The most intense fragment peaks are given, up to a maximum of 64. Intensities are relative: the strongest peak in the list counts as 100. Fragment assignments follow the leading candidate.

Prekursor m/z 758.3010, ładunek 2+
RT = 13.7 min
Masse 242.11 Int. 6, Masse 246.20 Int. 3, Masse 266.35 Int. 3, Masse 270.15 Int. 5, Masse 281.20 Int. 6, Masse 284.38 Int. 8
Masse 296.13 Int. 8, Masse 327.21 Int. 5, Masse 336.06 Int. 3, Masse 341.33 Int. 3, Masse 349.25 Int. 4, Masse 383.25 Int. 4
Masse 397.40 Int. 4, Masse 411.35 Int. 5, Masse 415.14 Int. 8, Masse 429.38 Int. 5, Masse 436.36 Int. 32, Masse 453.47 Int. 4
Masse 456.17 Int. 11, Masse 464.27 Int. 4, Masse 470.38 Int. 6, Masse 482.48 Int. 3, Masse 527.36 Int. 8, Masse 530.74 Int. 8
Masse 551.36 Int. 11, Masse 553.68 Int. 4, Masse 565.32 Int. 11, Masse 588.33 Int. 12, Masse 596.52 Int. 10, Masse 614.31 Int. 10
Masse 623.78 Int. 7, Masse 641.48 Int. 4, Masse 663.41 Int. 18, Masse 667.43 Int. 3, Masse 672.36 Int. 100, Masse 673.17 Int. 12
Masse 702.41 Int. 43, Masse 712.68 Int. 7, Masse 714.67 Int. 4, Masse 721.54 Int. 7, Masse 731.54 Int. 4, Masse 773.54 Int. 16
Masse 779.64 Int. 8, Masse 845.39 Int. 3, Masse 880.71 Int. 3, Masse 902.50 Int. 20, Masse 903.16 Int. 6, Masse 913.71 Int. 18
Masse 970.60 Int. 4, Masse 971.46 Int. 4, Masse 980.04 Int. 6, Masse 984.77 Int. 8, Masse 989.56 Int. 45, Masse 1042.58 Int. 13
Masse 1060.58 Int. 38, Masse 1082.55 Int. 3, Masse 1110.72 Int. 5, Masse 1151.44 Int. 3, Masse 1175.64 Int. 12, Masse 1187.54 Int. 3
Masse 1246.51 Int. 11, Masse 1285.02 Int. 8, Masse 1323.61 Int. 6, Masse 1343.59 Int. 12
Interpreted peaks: 349.25 [y3 +SSR]; 436.36 [y4 +S]; 565.32 [y5 +E]; 702.41 [y6 +H]; 773.54 [y7 +A]; 902.50 [y8 +E]; 989.56 [y9 +S]; 1060.58 [y10 +A]; 530.74 [y10++]; 1175.64 [y11 +D]; 588.33 [y11++]; 1246.51 [y12 +A]; 1343.59 [y13 +P]; 672.36 [y13++]; 270.15 [b2 +[Carbamidomethyl]-DP]; 341.33 [b3 +A]; 456.17 [b4 +D]; 527.36 [b5 +A]; 614.31 [b6 +S]; 1042.58 [y10-H2O]; 663.41 [y13-H2O++]; 1323.61 [b13-H2O]
Candidate: [Carbamidomethyl]-DPADASEAHESSSR
ID confidence: moderate
Could also be: D[Carbamidomethyl]PADASEAHESSSR [very weak]
Protein match: Secretogranin-1 (CHGB, P05060)
Residues: 88-101
Protein's organism: Homo sapiens
Measured neutral mass: 1514.587 Da

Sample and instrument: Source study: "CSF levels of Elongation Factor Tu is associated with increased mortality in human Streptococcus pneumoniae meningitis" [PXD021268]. Taxon: Homo sapiens. Recorded for this sample: material: cerebrospinal fluid; clinical group: pneumococcal meningitis; time: hospital admission, before antibiotics. Peptides were generated by digestion with trypsin. The fragmentation method was CID, and the measurements were made on LTQ Orbitrap. Fragment masses are of low resolution, good to about 0.5 m/z.